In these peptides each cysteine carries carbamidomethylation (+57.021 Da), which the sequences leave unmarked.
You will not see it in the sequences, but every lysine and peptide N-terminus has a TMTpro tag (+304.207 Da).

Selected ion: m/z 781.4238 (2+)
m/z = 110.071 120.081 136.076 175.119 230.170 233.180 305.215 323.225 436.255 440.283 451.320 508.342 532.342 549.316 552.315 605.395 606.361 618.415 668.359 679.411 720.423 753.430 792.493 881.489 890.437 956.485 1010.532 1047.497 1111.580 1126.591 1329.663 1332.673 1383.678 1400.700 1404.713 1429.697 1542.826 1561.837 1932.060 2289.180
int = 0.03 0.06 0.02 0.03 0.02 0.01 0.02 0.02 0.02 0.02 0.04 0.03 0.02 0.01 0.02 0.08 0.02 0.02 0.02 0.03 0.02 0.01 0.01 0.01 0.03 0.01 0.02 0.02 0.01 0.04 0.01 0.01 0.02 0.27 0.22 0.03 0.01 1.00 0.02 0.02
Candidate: MGIFQETLYR
Probability correct: 90%
Molecular formula: C65[13C]7H113N15[15N]2O19S
Precursor mass error: +2.3 ppm
From protein: Solute carrier family 35 member B4 (Slc35b4, A6IEL0)
Measured neutral mass: 1560.833 Da
Order not fixed by the main ion series: G2-I3, L8-Y9
Peak assignments:
175.119 → y1
552.315 → y4
956.485 → y7
1126.591 → y9
436.255 → b1
606.361 → b3
753.430 → b4
881.489 → b5
1010.532 → b6
1111.580 → b7
1561.837 → parent
120.081 → imm. F
136.076 → imm. Y
305.215 → whole tag

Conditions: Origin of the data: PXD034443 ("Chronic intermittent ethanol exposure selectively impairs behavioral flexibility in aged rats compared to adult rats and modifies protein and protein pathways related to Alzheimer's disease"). The biological material was derived from Rattus norvegicus. Experimental condition: material: hippocampus; time: aged (70 weeks old at start); tmt mix: ethanol gavage and water gavage rats; fraction: 12. Peptides were generated by digestion with trypsin. Spectra from Q Exactive HF.